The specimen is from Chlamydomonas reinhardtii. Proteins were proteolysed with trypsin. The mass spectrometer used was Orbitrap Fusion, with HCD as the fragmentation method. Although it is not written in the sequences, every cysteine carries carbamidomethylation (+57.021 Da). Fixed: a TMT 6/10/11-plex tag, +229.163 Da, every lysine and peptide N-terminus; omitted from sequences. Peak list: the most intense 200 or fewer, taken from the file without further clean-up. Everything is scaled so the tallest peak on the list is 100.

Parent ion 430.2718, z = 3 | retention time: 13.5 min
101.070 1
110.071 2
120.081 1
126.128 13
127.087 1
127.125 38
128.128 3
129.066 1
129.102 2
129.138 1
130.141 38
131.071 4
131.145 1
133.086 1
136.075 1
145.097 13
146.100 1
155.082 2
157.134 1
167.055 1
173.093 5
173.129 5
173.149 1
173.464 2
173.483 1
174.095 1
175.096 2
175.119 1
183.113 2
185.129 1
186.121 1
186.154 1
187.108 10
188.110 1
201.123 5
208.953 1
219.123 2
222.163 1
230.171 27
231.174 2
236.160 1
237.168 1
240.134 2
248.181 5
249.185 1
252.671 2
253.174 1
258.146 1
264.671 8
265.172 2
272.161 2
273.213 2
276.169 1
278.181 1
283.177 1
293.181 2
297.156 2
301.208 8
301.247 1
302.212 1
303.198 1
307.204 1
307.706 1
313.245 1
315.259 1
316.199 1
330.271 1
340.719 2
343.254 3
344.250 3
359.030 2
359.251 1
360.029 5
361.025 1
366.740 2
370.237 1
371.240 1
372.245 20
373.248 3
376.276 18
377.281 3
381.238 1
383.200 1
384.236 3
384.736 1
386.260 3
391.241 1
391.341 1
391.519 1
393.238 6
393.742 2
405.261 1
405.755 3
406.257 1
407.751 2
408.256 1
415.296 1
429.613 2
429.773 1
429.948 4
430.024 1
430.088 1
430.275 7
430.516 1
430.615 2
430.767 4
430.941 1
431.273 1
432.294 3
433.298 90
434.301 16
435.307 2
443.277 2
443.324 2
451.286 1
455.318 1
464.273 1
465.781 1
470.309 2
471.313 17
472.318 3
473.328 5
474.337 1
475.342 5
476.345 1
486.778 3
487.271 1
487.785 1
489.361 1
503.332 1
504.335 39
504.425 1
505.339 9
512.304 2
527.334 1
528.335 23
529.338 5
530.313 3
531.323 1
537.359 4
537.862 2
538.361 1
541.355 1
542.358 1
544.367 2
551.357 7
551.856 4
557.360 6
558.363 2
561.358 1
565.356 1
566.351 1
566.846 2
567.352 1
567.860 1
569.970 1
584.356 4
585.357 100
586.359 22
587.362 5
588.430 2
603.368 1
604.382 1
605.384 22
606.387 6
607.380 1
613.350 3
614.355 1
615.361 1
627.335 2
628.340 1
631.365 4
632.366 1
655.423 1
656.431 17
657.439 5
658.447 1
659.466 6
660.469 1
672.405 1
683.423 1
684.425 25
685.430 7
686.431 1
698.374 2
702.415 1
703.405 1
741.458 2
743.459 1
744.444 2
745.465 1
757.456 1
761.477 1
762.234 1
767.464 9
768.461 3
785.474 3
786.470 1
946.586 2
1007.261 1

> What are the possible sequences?
1. AAVGGVTAGK (very strong, 99%)

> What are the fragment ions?
101.070  int. AG-CO
126.128  tag reporter
127.125  tag reporter
128.128  tag reporter
129.066  int. AG
129.138  tag reporter
130.141  tag reporter
131.145  tag reporter
145.097  int. TA-CO
146.100  int. TA-CO M+1
155.082  int. TA-H2O
173.093  int. TA
173.129  int. VT-CO
183.113  int. VT-H2O
201.123  int. VT
230.171  whole tag
231.174  whole tag M+1
240.134  int. GVT-H2O
252.671  y3(2+)
253.174  y3(2+) M+1
258.146  int. GVT
272.161  int. VTA
273.213  a1
301.208  b1
302.212  b1 M+1
303.198  y4(2+)
344.250  a2
359.251  y1-NH3
372.245  b2
373.248  b2 M+1
376.276  y1
377.281  y1 M+1
381.238  y6(2+)
430.275  p(3+)
433.298  y2
434.301  y2 M+1
435.307  y2 M+2
443.324  a3
471.313  b3
472.318  b3 M+1
504.335  y3
505.339  y3 M+1
528.335  b4
529.338  b4 M+1
557.360  a5
558.363  a5 M+1
585.357  b5
586.359  b5 M+1
587.362  b5 M+2
605.384  y4
606.387  y4 M+1
656.431  a6
657.439  a6 M+1
658.447  a6 M+2
684.425  b6
685.430  b6 M+1
686.431  b6 M+2
743.459  y6-H2O
744.444  y6-NH3
761.477  y6
767.464  b7-H2O
768.461  b7-H2O M+1
785.474  b7
786.470  b7 M+1

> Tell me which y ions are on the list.
y1, y2, y3, y4 and y6.

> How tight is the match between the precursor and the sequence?
The error is +1.5 ppm relative to the theoretical m/z of 430.2712.

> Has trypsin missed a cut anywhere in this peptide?
Count: 0.